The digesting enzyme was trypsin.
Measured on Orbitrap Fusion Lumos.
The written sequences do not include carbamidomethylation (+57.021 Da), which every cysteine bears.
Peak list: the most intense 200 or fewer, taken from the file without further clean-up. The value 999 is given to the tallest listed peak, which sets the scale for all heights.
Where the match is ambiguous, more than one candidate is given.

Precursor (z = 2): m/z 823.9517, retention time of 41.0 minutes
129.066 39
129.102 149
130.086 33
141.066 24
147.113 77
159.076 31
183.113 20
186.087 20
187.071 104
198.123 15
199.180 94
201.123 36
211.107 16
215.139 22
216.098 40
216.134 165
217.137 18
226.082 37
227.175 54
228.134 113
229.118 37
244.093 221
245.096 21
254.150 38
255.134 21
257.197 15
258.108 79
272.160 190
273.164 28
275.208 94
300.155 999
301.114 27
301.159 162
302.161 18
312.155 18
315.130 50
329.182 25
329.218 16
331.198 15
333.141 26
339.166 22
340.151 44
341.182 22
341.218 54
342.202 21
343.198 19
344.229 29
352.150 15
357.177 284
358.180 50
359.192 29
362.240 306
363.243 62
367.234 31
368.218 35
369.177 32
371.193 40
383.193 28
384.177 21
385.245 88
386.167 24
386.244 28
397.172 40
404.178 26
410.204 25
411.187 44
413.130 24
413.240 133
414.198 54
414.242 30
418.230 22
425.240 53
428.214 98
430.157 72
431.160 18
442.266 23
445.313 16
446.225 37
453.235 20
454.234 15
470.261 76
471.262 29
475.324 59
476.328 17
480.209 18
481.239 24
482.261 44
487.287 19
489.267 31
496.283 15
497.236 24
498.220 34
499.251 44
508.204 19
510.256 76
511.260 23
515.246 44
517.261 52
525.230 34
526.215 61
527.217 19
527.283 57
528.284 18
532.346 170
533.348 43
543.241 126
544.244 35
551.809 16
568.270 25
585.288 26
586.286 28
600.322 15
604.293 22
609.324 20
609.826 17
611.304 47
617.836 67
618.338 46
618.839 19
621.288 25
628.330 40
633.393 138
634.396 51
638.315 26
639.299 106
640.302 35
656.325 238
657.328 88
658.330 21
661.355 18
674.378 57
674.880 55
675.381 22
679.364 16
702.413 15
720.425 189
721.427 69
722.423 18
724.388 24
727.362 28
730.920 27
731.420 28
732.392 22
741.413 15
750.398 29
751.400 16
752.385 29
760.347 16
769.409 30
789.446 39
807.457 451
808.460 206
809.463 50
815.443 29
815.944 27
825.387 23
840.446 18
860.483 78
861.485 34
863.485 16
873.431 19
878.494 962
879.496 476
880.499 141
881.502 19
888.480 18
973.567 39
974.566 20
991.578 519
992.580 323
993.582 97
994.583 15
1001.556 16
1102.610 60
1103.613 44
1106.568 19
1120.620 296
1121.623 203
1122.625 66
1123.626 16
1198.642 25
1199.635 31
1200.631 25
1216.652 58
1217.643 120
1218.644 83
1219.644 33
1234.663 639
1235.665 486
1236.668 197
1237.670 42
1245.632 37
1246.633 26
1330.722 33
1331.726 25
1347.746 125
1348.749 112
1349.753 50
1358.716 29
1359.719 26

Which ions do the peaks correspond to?
y1-H2O: 129.102
y1-NH3: 130.086
y1: 147.113
a2: 159.076
int. IS-H2O: 183.113
b2: 187.071
int. SK-H2O: 198.123
int. II-CO: 199.180
int. IS: 201.123
int. NE-CO: 216.098
int. SK: 216.134
int. SK M+1: 217.137
int. NE-H2O: 226.082
int. II: 227.175
int. IN: 228.134
int. DI: 229.118
int. NE: 244.093
int. NE M+1: 245.096
y2-H2O: 257.197
a3: 272.160
a3 M+1: 273.164
y2: 275.208
b3: 300.155
b3 M+1: 301.159
b3 M+2: 302.161
int. ISK: 329.218
int. SSTG: 333.141
int. INE-H2O: 339.166
int. IIN: 341.218
int. DII: 342.202
y3-H2O: 344.229
int. INE: 357.177
int. INE M+1: 358.180
int. IASS: 359.192
y3: 362.240
y3 M+1: 363.243
a4: 385.245
a4 M+1: 386.244
b4: 413.240
b4 M+1: 414.242
int. NEIA: 428.214
int. IINE: 470.261
int. IINE M+1: 471.262
y4: 475.324
y4 M+1: 476.328
y10-H2O²⁺: 487.287
b5-NH3: 510.256
b5-NH3 M+1: 511.260
b5: 527.283
b5 M+1: 528.284
y5: 532.346
y5 M+1: 533.348
y11-H2O²⁺: 551.809
y12-NH3²⁺: 609.324
y12-NH3²⁺ M+1: 609.826
y12²⁺: 617.836
y12²⁺ M+1: 618.338
y12²⁺ M+2: 618.839
a6: 628.330
y6: 633.393
y6 M+1: 634.396
b6-H2O: 638.315
b6-NH3: 639.299
b6-NH3 M+1: 640.302
b6: 656.325
b6 M+1: 657.328
b6 M+2: 658.330
y13²⁺: 674.378
y13²⁺ M+1: 674.880
y13²⁺ M+2: 675.381
y7-H2O: 702.413
y7: 720.425
y7 M+1: 721.427
y14²⁺: 730.920
y14²⁺ M+1: 731.420
a7: 741.413
b7-NH3: 752.385
b7: 769.409
y8-H2O: 789.446
y8: 807.457
y8 M+1: 808.460
y8 M+2: 809.463
prec-NH3²⁺: 815.443
prec-NH3²⁺ M+1: 815.944
b8: 840.446
y9-H2O: 860.483
y9-H2O M+1: 861.485
y9: 878.494
y9 M+1: 879.496
y9 M+2: 880.499
y9 M+3: 881.502
y10-H2O: 973.567
y10-H2O M+1: 974.566
y10: 991.578
y10 M+1: 992.580
y10 M+2: 993.582
y10 M+3: 994.583
y11-H2O: 1102.610
y11-H2O M+1: 1103.613
y11: 1120.620
y11 M+1: 1121.623
y11 M+2: 1122.625
y11 M+3: 1123.626
y12-H2O: 1216.652
y12-NH3: 1217.643
y12-NH3 M+1: 1218.644
y12-NH3 M+2: 1219.644
y12: 1234.663
y12 M+1: 1235.665
y12 M+2: 1236.668
y12 M+3: 1237.670
y13-NH3: 1330.722
y13-NH3 M+1: 1331.726
y13: 1347.746
y13 M+1: 1348.749
y13 M+2: 1349.753

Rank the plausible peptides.
ADIINEIASSTGISKK, 0.99

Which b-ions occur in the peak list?
b2, b3, b4, b5, b6, b7 and b8.